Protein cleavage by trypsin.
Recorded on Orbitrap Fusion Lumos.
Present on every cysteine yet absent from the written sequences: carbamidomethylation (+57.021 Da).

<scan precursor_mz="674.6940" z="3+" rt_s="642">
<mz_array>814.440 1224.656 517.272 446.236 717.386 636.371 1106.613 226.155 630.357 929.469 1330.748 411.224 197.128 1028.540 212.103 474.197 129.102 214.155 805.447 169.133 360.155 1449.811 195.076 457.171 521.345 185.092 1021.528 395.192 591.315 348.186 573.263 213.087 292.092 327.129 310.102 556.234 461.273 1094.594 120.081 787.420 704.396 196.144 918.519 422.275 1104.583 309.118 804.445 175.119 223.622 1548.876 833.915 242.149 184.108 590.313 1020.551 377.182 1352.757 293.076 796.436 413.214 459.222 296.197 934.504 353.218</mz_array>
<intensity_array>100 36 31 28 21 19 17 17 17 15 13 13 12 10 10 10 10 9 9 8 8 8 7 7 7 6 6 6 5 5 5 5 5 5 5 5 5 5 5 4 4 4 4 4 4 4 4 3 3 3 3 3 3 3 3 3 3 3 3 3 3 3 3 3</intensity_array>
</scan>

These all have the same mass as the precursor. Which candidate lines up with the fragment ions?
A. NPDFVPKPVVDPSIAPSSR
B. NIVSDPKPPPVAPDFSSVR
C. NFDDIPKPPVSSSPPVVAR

A, NPDFVPKPVVDPSIAPSSR.

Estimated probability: 0.99
Fragment matches: 175.119 = y1, 446.236 = y4, 223.622 = y4++, 517.272 = y5, 630.357 = y6, 717.386 = y7, 814.440 = y8, 929.469 = y9, 1028.540 = y10, 1224.656 = y12, 1352.757 = y13, 1449.811 = y14, 1548.876 = y15, 212.103 = b2, 327.129 = b3, 474.197 = b4, 573.263 = b5, 796.436 = y8-H2O, 195.076 = b2-NH3, 309.118 = b3-H2O, 310.102 = b3-NH3, 457.171 = b4-NH3, 556.234 = b5-NH3, 184.108 = a2, 169.133 = internal-VP-CO, 185.092 = internal-PS, 197.128 = internal-VP, 213.087 = internal-PD, 226.155 = internal-PK, 296.197 = internal-PVV, 360.155 = internal-PDF, 411.224 = internal-PVVD, 422.275 = internal-VPKP, 459.222 = internal-PDFV, 521.345 = internal-PKPVV, 636.371 = internal-PKPVVD, 120.081 = imm F